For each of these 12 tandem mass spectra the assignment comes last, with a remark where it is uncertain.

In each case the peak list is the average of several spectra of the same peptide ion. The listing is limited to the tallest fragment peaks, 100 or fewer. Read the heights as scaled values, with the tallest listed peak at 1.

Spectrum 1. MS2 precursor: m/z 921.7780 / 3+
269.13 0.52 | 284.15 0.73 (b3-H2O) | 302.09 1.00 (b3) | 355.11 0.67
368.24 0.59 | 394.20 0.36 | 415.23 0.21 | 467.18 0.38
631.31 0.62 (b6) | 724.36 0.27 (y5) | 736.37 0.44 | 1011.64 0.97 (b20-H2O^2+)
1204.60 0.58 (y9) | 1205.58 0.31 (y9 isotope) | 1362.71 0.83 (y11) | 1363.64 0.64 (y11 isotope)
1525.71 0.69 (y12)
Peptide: EGDVMVIPAGAVVYSANTHQSEWFR (90%)
Formula: C123H183N33O38S
Cleavages seen: 6 of 24

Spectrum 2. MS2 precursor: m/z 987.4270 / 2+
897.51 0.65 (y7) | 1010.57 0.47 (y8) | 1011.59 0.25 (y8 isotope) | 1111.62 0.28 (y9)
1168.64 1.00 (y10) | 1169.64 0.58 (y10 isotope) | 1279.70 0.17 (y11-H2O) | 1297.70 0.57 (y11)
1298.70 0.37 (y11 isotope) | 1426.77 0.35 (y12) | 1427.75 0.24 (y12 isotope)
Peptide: EGVDM[+15.9949]EEGTLEIGMEYR (90%)
Formula: C81H128N20O33S2
Cleavages seen: 6 of 16

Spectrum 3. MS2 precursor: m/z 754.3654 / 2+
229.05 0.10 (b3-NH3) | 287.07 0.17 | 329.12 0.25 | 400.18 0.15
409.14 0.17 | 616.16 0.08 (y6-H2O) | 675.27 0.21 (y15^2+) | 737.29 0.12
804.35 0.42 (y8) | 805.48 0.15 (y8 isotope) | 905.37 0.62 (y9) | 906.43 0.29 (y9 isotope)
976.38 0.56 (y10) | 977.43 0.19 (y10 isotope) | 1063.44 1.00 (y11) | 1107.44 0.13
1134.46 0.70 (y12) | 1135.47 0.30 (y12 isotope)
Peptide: ASSGAASATVASVDDAK (90%)
Formula: C60H102N18O27
Cleavages seen: 6 of 16

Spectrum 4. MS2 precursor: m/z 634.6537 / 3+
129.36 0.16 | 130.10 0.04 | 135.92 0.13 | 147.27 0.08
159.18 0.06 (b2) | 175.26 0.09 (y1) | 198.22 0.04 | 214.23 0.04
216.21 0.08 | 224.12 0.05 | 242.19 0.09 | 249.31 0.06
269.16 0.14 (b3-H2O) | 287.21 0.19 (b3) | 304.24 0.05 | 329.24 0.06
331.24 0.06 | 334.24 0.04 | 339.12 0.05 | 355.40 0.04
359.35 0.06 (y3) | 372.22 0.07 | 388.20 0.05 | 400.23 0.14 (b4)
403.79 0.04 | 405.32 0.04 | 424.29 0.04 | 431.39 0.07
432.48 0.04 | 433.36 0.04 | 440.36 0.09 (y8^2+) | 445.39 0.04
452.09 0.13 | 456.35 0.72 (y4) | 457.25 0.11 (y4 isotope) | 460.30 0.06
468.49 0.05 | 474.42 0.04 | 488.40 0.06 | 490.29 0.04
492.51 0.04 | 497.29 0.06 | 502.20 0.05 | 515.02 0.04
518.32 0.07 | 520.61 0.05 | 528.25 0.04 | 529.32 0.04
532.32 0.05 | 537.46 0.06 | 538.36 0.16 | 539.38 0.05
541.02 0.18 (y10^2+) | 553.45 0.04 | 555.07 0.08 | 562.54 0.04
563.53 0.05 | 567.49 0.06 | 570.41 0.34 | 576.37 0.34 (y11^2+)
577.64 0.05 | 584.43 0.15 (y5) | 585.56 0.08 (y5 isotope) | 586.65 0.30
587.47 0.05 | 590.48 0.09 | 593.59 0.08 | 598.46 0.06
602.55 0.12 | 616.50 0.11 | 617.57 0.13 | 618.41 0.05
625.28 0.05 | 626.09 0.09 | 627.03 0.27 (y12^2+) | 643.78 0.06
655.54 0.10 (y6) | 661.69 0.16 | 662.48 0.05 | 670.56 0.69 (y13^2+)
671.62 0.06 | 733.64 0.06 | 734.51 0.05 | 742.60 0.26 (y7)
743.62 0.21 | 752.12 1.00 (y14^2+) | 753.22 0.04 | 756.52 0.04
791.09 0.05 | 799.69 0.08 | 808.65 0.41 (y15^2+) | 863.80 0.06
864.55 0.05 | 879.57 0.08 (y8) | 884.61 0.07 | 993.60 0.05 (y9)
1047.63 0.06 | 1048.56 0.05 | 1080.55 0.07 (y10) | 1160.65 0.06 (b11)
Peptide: ASQLYSTASNHSAKPPSR (99%)
Formula: C80H128N26O28
Cleavages seen: 15 of 17

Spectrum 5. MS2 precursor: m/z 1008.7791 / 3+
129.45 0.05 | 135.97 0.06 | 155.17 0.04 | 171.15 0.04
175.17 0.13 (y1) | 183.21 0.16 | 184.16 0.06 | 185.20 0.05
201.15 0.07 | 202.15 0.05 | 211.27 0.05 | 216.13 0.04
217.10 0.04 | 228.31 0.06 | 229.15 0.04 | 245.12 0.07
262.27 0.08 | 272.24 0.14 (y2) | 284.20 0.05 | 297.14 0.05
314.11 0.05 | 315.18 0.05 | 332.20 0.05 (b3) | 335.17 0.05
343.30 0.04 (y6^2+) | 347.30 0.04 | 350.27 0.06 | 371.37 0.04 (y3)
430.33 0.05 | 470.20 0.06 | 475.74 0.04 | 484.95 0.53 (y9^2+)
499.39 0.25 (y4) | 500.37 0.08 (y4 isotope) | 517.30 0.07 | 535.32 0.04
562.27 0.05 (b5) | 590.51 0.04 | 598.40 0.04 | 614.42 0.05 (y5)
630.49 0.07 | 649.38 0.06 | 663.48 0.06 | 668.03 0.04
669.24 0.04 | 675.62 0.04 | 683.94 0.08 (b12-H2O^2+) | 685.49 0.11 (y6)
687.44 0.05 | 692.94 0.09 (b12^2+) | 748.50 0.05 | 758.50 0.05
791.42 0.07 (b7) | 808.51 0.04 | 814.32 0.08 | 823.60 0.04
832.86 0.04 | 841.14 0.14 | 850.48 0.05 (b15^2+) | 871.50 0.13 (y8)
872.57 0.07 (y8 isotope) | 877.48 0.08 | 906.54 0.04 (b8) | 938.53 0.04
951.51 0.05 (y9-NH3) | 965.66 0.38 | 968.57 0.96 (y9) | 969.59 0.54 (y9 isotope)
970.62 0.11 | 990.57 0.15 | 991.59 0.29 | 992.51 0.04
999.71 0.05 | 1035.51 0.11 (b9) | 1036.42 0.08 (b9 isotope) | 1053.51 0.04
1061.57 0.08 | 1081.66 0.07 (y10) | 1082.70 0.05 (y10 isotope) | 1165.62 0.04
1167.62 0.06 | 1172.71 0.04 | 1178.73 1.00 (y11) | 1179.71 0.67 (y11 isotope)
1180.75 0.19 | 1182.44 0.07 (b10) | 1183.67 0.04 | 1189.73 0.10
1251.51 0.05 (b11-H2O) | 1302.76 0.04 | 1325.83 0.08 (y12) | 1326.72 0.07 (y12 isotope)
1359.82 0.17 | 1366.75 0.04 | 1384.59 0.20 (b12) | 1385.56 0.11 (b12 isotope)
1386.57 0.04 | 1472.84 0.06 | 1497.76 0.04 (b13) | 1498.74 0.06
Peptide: DSEDDKTDEFSDIN[+0.9840]SFPIPGEADQVPR (99%)
Formula: C128H190N32O53
Cleavages seen: 19 of 26

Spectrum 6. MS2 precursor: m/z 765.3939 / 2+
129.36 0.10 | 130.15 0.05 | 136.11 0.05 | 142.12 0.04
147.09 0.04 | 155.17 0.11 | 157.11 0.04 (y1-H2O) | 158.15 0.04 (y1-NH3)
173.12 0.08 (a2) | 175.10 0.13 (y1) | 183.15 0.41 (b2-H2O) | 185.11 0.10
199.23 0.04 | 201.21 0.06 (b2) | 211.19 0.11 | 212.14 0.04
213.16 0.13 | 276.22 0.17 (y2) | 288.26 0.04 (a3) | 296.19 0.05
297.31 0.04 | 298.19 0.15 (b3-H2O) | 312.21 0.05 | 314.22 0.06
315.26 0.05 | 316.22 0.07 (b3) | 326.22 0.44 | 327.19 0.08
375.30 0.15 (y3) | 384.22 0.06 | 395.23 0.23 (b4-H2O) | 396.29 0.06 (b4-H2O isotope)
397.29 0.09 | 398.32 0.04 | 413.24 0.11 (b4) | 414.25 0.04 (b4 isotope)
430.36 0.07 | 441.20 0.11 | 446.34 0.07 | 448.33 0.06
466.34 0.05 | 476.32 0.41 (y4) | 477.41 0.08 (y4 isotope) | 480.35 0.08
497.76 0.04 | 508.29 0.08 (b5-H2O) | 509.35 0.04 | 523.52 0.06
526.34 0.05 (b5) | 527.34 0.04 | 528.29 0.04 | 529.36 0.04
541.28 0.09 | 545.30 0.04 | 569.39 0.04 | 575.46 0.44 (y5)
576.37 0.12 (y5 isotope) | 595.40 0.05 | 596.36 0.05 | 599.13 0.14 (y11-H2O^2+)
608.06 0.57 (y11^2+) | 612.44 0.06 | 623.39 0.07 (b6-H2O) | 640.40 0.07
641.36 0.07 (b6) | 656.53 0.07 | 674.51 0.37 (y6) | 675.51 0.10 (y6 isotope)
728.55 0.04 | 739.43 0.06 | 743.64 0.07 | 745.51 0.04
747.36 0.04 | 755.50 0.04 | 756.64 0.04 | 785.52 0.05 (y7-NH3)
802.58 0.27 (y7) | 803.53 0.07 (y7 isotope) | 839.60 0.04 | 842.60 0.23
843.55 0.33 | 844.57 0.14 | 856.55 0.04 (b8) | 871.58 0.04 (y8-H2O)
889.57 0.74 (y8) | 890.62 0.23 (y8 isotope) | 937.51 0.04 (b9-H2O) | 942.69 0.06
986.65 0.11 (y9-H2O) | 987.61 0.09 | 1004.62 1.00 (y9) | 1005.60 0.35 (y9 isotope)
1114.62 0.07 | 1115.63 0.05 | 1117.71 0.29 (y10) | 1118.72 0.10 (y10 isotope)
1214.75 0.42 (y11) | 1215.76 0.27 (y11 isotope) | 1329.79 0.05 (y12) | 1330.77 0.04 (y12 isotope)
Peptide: EADPLDSQVVTVTR (99%)
Formula: C64H108N18O25
Cleavages seen: 12 of 13

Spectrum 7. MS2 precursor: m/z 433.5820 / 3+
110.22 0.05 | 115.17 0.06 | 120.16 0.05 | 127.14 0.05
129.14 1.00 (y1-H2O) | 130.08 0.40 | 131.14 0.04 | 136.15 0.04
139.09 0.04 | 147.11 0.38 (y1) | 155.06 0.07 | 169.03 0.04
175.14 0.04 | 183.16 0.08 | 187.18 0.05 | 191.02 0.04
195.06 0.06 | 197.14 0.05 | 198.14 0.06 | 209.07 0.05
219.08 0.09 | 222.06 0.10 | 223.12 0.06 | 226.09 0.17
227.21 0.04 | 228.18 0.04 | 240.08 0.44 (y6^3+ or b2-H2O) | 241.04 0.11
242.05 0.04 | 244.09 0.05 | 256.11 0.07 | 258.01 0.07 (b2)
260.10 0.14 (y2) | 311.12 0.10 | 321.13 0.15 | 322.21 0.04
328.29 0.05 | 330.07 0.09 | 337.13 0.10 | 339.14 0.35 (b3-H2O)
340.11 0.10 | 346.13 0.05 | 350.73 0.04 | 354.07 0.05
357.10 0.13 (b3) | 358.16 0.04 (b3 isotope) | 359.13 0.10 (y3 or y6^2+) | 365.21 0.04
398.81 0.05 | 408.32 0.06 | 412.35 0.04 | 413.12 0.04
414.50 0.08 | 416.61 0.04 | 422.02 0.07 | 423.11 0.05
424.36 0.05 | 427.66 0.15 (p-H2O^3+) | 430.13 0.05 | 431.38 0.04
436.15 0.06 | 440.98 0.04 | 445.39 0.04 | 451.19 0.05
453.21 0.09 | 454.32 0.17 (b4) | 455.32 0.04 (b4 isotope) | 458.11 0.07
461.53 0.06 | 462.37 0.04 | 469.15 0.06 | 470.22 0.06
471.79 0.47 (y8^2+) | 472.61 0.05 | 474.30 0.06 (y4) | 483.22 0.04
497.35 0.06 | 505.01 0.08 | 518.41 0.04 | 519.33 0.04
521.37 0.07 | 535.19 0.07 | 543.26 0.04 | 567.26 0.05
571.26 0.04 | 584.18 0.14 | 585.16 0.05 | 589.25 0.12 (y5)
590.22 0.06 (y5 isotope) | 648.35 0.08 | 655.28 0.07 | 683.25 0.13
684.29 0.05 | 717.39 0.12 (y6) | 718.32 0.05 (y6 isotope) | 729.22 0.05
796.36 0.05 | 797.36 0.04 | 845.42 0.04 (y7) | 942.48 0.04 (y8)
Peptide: EKVPQKDDVIK (98%)
Formula: C57H99N15O19
Cleavages seen: 8 of 10

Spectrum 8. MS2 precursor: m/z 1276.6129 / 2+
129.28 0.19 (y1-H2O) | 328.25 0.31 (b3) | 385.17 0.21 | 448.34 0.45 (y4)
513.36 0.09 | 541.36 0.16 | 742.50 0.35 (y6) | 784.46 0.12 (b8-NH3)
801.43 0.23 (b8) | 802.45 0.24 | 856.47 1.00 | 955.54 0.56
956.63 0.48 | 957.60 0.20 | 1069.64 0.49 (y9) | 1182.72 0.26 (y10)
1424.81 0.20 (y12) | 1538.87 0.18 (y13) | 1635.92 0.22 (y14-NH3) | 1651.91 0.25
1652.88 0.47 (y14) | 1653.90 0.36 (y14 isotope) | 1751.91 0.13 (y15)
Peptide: DVLESADAVNNNQLLVN[+0.9840]YMSDVK (55%) / DVLESADAVNNN[+0.9840]QLLVNYMSDVK (15%) / DVLESADAVNNNQ[+0.9840]LLVNYMSDVK (10%) / anything else (20%)
Same sequence; the site is what is uncertain.

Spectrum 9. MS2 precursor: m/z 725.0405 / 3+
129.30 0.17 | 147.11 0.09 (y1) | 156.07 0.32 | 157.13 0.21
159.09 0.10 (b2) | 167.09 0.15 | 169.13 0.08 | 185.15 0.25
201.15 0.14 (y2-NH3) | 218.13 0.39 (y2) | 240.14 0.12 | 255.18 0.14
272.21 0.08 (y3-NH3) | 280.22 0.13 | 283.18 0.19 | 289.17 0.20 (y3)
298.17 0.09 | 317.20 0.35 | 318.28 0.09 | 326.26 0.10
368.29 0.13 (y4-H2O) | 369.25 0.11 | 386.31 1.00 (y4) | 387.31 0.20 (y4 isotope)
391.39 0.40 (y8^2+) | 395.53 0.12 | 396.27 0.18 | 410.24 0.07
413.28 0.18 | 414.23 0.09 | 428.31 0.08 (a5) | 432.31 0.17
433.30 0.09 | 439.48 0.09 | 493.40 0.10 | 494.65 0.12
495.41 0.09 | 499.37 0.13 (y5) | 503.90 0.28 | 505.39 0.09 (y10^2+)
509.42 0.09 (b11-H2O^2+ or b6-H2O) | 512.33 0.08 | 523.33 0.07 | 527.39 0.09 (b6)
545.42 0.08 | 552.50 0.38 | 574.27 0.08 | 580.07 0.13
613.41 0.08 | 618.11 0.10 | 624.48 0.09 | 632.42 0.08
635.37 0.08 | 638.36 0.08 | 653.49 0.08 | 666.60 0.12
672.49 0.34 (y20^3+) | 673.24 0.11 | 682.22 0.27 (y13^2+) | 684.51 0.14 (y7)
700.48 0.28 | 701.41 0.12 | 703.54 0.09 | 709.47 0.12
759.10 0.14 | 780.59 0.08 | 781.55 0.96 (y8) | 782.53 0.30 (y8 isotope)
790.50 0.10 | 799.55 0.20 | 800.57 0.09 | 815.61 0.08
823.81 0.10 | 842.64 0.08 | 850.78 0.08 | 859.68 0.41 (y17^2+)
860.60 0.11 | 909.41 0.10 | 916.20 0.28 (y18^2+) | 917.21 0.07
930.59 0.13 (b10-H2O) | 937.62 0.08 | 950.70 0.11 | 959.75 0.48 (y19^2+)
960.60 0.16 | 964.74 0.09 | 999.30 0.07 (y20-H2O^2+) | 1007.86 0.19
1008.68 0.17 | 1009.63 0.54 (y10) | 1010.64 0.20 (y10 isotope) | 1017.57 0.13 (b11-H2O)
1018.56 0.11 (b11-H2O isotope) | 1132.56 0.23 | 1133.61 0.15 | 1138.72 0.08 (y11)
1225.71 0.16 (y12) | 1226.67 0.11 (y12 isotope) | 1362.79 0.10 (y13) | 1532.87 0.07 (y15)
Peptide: ASPSLANGIHSEPMPGQIPAAK (99%)
Formula: C94H153N27O30S
Cleavages seen: 17 of 21

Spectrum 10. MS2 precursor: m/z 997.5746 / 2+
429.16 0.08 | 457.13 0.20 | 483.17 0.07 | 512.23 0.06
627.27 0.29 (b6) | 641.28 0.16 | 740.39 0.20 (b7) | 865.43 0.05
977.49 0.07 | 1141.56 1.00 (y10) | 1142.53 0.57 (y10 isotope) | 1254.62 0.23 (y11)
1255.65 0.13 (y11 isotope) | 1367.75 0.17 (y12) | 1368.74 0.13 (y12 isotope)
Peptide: AVIDEVLIPLNLDEISIK (60%) / anything else (40%)

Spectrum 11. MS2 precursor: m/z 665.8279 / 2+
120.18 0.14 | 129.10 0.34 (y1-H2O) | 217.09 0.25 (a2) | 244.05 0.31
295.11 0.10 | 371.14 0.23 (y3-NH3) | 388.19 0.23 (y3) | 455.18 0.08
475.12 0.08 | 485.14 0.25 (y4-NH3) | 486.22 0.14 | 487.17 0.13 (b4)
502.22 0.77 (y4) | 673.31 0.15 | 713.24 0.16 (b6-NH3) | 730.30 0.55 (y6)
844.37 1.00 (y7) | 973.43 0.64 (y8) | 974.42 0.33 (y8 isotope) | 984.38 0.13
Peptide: EDLENEVNQIK (99%)
Formula: C55H91N15O23
Cleavages seen: 5 of 10

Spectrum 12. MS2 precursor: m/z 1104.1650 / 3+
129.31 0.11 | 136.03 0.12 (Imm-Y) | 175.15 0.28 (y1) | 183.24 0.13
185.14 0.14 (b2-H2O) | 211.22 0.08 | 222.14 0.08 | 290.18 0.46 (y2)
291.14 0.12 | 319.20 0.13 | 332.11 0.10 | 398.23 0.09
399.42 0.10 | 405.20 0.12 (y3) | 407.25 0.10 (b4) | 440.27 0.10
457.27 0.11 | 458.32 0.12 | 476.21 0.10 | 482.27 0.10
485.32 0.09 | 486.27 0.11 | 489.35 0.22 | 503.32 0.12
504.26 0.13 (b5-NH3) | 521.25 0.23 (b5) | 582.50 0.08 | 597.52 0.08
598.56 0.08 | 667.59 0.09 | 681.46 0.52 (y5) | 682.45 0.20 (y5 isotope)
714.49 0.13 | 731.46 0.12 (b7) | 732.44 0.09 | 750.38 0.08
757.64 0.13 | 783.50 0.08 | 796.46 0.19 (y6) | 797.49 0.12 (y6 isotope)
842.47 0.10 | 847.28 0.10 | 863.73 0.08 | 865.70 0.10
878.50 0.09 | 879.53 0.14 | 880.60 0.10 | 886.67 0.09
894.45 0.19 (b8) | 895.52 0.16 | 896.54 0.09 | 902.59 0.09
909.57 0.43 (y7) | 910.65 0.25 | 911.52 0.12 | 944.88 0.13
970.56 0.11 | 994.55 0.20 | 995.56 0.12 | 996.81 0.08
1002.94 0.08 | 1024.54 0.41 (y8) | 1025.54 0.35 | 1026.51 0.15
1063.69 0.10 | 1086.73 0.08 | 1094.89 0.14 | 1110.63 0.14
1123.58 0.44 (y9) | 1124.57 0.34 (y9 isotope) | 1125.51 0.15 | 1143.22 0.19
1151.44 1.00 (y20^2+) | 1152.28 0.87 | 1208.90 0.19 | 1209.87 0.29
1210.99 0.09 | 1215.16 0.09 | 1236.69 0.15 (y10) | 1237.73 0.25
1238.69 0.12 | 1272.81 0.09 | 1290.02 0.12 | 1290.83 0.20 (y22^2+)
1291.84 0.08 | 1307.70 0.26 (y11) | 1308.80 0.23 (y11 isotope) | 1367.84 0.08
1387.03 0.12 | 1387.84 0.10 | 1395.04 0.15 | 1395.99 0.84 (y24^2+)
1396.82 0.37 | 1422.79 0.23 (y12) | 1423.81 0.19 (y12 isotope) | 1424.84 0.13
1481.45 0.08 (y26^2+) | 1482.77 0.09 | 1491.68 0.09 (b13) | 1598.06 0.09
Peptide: DSM[+15.9949]GNPLYDPNRN[+0.9840]PSNVDALVDLDYLN[+0.9840]DR (55%) / DSM[+15.9949]GNPLYDPN[+0.9840]RNPSNVDALVDLDYLN[+0.9840]DR (35%) / DSM[+15.9949]GNPLYDPNRNPSN[+0.9840]VDALVDLDYLN[+0.9840]DR (5%)
Same sequence; the site is what is uncertain.

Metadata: The sample was obtained from Zea mays. Fragmented by HCD. The fragment scans are low resolution (about ±0.5 m/z).